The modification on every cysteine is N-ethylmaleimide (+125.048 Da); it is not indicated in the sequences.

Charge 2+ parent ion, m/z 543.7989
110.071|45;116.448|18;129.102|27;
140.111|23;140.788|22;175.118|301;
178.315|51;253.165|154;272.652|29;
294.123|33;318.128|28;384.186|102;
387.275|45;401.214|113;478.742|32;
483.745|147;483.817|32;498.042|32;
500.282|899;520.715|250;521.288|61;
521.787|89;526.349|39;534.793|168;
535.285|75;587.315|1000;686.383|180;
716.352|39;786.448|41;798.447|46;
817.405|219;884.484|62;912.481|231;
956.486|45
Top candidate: IRTTDVPER
Confidence: near certain
Close rivals: -
Modified residues: none | Theoretical neutral mass: 1085.5829 Da | Bonds covered: 5 of 8 | Measured neutral mass: 1085.583 Da | Residues the ladder does not order: I1-R2, T4-D5, P7-E8
Annotation: 175.118 is y1 | 253.165 is b2-NH3 | 318.128 is int. TTD | 384.186 is y3-NH3 | 401.214 is y3 | 478.742 is y8-NH3++ | 500.282 is y4 | 534.793 is precursor-H2O++ | 535.285 is precursor-NH3++ | 587.315 is b5 | 686.383 is b6 | 716.352 is y6 | 817.405 is y7 | 884.484 is a8 | 912.481 is b8 | 956.486 is y8-NH3

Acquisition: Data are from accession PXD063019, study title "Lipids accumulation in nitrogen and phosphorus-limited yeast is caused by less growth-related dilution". Organisms in this study: Yarrowia lipolytica and Rhodotorula toruloides. Conditions of this sample: strain: IFO0880; material: cells; method: label-free data-dependent acquisition, Orbitrap Fusion Lumos. The digesting enzyme was trypsin. Fragmentation used: HCD.